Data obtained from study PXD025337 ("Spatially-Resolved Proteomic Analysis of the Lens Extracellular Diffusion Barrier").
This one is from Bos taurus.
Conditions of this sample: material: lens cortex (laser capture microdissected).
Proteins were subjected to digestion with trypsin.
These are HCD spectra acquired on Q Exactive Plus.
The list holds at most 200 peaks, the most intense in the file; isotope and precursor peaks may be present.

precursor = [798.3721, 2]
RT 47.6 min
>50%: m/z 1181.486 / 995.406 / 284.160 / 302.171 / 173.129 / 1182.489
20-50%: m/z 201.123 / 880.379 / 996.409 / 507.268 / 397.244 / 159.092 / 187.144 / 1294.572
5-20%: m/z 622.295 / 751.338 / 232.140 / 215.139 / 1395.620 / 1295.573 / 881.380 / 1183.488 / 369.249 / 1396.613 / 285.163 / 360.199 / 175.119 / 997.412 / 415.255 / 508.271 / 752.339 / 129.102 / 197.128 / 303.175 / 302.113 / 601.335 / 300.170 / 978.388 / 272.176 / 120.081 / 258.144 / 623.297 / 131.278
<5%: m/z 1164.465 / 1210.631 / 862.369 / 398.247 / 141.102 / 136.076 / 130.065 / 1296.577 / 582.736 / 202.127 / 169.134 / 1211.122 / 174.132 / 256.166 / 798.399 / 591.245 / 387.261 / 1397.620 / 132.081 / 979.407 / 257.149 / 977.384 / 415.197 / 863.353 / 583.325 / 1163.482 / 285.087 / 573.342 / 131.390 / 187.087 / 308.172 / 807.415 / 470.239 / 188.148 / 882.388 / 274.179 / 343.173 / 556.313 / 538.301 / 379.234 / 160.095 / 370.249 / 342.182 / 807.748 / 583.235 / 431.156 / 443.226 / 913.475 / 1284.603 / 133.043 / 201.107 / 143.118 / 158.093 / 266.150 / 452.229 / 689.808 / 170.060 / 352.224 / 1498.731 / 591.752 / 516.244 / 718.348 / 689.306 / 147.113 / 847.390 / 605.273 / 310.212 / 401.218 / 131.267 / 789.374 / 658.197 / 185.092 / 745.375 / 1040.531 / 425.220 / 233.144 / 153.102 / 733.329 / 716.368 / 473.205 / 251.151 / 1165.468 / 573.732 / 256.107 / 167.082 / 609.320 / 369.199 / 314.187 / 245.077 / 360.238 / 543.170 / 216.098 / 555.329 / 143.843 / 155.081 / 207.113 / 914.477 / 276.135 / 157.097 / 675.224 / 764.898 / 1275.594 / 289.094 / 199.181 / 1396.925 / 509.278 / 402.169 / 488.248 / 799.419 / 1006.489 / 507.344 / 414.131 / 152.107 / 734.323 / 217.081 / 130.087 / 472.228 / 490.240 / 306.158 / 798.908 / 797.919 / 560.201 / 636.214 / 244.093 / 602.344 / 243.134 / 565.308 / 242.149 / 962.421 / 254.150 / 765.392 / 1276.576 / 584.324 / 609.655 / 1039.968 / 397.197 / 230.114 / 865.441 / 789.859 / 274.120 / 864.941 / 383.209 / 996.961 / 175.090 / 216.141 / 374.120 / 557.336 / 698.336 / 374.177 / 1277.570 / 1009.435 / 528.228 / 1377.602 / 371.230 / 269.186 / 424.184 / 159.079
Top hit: SLTLWDEEDFQGR (prob. 0.99)
Chemical formula: C70H102N18O25
Precursor error: +2.1 ppm
Bonds covered: 11 of 12
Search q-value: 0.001
Taxon: Bos taurus
Precursor neutral mass: 1594.730 Da
Specificity: one end was not made by the enzyme
Marked peaks: 175.119 y1; 232.140 y2; 360.199 y3; 507.268 y4; 622.295 y5; 751.338 y6; 880.379 y7; 995.406 y8; 1181.486 y9; 591.245 y9²⁺; 1294.572 y10; 1395.620 y11; 201.123 b2; 302.171 b3; 415.255 b4; 601.335 b5; 716.368 b6; 158.093 y1-NH3; 343.173 y3-NH3; 490.240 y4-NH3; 605.273 y5-NH3; 733.329 y6-H2O; 862.369 y7-H2O; 863.353 y7-NH3; 978.388 y8-NH3; 1163.482 y9-H2O; 1164.465 y9-NH3; 582.736 y9-NH3²⁺; 1377.602 y11-H2O; 689.306 y11-H2O²⁺; 284.160 b3-H2O; 397.244 b4-H2O; 583.325 b5-H2O; 173.129 a2; 274.179 a3; 387.261 a4; 573.342 a5; 789.859 precursor-NH3²⁺; 187.144 internal LT-CO; 197.128 internal LT-H2O; 215.139 internal LT; 217.081 internal DE-CO; 245.077 internal DE; 272.176 internal LW-CO; 274.120 internal WD-CO; 276.135 internal FQ; 300.170 internal LW; 302.113 internal WD; 374.120 internal DEE; 383.209 internal TLW-H2O; 401.218 internal TLW; 415.197 internal LWD; 431.156 internal WDE; 516.244 internal TLWD; 560.201 internal WDEE; 120.081 imm(F); 159.092 imm(W); 160.095 imm(W) isotope; 174.132 a2 isotope; 188.148 internal LT-CO isotope; 202.127 b2 isotope; 216.141 internal LT isotope; 233.144 y2 isotope; 285.163 b3-H2O isotope; 303.175 b3 isotope; 398.247 b4-H2O isotope; 508.271 y4 isotope; 509.278 y4 2nd isotope; 583.235 y9-NH3²⁺ isotope; 584.324 b5-H2O isotope; 591.752 y9²⁺ isotope; 623.297 y5 isotope; 689.808 y11-H2O²⁺ isotope; 752.339 y6 isotope; 881.380 y7 isotope; 882.388 y7 2nd isotope; 996.409 y8 isotope; 997.412 y8 2nd isotope; 1165.468 y9-NH3 isotope; 1182.489 y9 isotope; 1183.488 y9 2nd isotope; 1295.573 y10 isotope; 1296.577 y10 2nd isotope; 1396.613 y11 isotope; 1397.620 y11 2nd isotope